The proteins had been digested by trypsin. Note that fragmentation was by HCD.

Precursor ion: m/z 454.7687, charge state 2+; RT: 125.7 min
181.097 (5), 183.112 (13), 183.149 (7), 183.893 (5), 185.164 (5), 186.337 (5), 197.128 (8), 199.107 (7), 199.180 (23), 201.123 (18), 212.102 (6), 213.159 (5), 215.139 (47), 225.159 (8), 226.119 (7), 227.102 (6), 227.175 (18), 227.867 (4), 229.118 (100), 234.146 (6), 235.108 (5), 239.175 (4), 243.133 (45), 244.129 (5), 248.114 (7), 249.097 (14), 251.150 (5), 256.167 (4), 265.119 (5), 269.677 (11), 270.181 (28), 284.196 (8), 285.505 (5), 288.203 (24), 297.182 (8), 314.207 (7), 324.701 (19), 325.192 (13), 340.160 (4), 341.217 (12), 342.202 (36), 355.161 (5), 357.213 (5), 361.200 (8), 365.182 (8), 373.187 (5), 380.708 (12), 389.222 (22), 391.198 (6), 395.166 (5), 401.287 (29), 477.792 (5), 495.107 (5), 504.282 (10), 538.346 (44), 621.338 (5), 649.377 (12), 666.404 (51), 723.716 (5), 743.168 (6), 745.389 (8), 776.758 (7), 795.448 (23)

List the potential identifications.
1. LEQHILR	almost certain, 98%

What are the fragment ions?
* 215.139 = a2
* 243.133 = b2
* 269.677 = y4(2+)
* 288.203 = y2
* 325.192 = y5-NH3(2+)
* 389.222 = y6-H2O(2+)
* 395.166 = EQH internal
* 401.287 = y3
* 538.346 = y4
* 621.338 = b5
* 649.377 = y5-NH3
* 666.404 = y5
* 795.448 = y6

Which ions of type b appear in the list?
b2 and b5.

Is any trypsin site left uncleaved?
There are none.

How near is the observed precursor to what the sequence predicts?
The error is -1.2 ppm, given a calculated m/z of 454.7693.

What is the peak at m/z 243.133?
m/z 243.133 corresponds to b2, i.e. the first 2 residues (LE), charge 1+.